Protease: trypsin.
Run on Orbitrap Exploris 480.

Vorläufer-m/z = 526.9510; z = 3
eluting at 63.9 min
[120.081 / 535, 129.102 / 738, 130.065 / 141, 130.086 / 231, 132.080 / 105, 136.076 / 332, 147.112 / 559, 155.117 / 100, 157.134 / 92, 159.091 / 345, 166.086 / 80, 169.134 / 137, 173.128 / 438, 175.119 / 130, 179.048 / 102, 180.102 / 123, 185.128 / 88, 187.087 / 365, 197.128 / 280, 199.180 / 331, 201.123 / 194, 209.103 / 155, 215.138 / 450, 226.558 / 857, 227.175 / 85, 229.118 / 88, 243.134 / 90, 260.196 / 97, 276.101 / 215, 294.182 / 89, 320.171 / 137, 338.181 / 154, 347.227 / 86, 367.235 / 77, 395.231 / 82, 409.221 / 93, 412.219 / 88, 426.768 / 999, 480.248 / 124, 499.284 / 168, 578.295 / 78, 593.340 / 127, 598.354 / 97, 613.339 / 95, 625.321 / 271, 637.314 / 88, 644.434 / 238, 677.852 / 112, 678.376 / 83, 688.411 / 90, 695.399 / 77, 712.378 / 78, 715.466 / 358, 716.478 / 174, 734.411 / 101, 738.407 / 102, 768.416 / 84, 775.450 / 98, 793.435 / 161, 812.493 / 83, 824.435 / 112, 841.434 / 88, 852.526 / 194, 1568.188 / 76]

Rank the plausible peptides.
KEQLVNELTETFK [very high, 99%]

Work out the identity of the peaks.
147.112: y1 +K, 294.182: y2 +F, 395.231: y3 +T, 625.321: y5 +TE, 738.407: y6 +L, 499.284: b4, 598.354: b5 +V, 841.434: b7 +NE, 129.102: y1-18, 130.086: y1-17, 412.219: b7-18^2, 120.081: immonium F

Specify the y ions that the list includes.
y1, y2, y3, y5 and y6.

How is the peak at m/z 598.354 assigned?
m/z 598.354, ion b5, the first 5 residues (KEQLV), charge 1+.

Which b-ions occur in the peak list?
b4, b5 and b7.